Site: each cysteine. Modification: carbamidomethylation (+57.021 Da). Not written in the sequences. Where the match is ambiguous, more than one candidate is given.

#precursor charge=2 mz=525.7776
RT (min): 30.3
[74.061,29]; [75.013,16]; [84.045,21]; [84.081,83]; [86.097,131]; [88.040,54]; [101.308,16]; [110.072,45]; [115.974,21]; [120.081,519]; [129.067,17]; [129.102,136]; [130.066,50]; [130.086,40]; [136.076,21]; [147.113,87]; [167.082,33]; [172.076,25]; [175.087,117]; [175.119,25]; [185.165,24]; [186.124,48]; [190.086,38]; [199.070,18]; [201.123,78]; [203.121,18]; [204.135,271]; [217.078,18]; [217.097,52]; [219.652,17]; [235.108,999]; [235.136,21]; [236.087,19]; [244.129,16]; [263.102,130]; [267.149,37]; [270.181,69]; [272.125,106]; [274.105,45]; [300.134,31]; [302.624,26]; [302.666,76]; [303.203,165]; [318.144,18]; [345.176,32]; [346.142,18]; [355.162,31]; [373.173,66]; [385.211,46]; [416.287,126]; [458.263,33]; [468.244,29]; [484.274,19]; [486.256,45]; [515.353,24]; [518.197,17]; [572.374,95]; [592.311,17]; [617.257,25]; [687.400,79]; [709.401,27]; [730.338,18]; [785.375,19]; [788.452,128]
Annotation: 74.061 T immonium, 84.081 K-17 immonium, 86.097 L/I immonium, 88.040 a1, 120.081 F immonium, 129.102 y1-18, 130.086 y1-17, 147.113 y1, 186.124 y2-18, 204.135 y2, 235.108 a2, 263.102 b2, 270.181 int. GVL, 272.125 int. DGV, 274.105 int. TDG, 303.203 y3, 346.142 b3-18, 373.173 int. TDGV, 385.211 int. DGVL, 416.287 y4, 515.353 y5, 572.374 y6, 617.257 b6-18, 687.400 y7, 730.338 b7-18, 788.452 y8
Possible peptides:
  DFTDGVLVGK (99%)
Modifications: none
Formula: C47H75N11O16
Precursor error: +1.3 ppm
Share of listed intensity explained: 75%
Backbone bonds with an ion: 8 of 9
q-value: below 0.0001
Protein: Glucose-6-phosphate isomerase (PGI, A7LKP5)
Protein positions: 123-132
Order not shown by the fragments: D1-F2

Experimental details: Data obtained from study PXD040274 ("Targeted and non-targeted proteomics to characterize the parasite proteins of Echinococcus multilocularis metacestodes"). Sample species: Echinococcus multilocularis. Protease for the digest: trypsin. Spectra were acquired by HCD fragmentation.